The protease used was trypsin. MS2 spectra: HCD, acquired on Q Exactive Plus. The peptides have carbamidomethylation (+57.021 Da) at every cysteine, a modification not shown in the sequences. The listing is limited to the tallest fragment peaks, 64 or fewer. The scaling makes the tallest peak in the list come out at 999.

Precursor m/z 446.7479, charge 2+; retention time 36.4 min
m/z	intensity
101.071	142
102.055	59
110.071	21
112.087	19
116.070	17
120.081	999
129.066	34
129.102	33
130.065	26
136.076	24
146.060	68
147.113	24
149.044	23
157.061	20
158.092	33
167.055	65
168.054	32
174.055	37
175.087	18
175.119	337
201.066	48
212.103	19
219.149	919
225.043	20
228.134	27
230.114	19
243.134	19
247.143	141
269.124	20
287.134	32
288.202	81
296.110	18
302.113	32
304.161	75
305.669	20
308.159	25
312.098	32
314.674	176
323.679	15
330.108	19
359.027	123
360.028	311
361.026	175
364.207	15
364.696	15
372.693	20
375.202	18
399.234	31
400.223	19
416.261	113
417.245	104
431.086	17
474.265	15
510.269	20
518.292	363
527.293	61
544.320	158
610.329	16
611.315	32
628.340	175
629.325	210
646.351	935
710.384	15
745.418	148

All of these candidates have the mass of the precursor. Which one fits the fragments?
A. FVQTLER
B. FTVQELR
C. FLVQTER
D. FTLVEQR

The answer is A. Count the b and y ions that match: 9 for A, 4 for B, 3 for C and 2 for D.

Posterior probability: 0.99
Labelled peaks: 175.119 [y1]; 304.161 [y2]; 417.245 [y3]; 518.292 [y4]; 646.351 [y5]; 323.679 [y5++]; 745.418 [y6]; 247.143 [b2]; 375.202 [b3]; 158.092 [y1-NH3]; 287.134 [y2-NH3]; 399.234 [y3-H2O]; 628.340 [y5-H2O]; 629.325 [y5-NH3]; 314.674 [y5-H2O++]; 364.207 [y6-H2O++]; 364.696 [y6-NH3++]; 219.149 [a2]; 212.103 [QT-H2O internal]; 228.134 [VQ internal]; 230.114 [QT internal]; 243.134 [LE internal]; 101.071 [immonium Q]; 102.055 [immonium E]; 112.087 [immonium R-NH3]; 120.081 [immonium F]